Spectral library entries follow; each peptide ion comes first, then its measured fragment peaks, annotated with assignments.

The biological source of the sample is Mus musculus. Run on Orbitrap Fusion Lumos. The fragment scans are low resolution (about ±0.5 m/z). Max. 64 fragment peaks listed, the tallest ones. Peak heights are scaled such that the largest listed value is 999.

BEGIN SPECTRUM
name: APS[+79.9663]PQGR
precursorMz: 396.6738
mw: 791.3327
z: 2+
#peak_mz	Height	Ion
129.13	375
130.04	267
139.10	164
140.02	115
141.06	348	a2
143.07	90
147.10	235
153.09	147
157.03	129
167.06	418
169.09	283	b2
175.05	217	y1
181.10	131
185.14	102
195.09	140
219.33	96
220.39	104
226.09	186
227.10	148
228.18	105
229.19	380	y4^2+
232.17	379	y2
238.08	149	b3-H3PO4
240.16	120
244.13	97
250.20	101
252.15	139
255.34	92
263.53	150
264.18	125
265.04	184
266.10	106
272.27	110
277.49	117
278.11	246
285.23	160
294.30	148
295.11	195
303.31	221
307.27	96
310.15	95
312.57	262
316.26	106
321.35	142
323.10	108
343.16	161	y3-NH3
350.08	104
360.18	405	y3
361.35	370
370.20	95
373.19	237
440.21	117	y4-NH3
455.16	106
456.22	234
457.25	999	y4
458.23	290	y4 iso1
516.25	129
526.25	491	y5-H3PO4
527.30	453
544.28	87
554.26	808
555.23	250
623.37	99	y6-H3PO4
624.29	127	y5
END SPECTRUM
How sure: confident, 99%

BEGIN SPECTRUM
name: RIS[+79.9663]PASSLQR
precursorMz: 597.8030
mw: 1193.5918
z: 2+
#peak_mz	Height	Ion
129.11	81	a1
130.11	64
136.04	64
147.11	59
157.03	68
158.05	35
169.17	33
171.10	30
175.09	144	y1
185.16	54
225.10	33
226.12	54
238.10	33
242.23	48	a2
244.16	36
252.22	28	b2-H2O
256.04	28
270.15	43	b2
271.38	29
272.14	37
282.97	27
284.19	37
286.25	29
292.15	28
328.16	29
337.21	37
339.13	209	b3-H3PO4
341.07	45
343.41	27
355.10	31
357.57	35
373.49	34
389.51	35
398.22	36
399.21	32
400.22	37
416.25	28	y3
423.20	28
452.11	32
482.10	32
499.41	34
500.28	51
505.27	29
507.13	28
508.40	27
531.90	45
534.01	32
540.10	221
540.79	40
549.04	999	precursor-H3PO4^2+
549.98	34
554.49	27
558.02	270
580.24	31
583.42	36
589.40	32
661.47	38	y6
681.46	29	b7-H3PO4
758.44	162	y7
759.37	72	y7 iso1
794.47	29	b8-H3PO4
795.39	54
827.44	37	y8-H3PO4
940.41	33	y9-H3PO4
END SPECTRUM
How sure: confident, 98%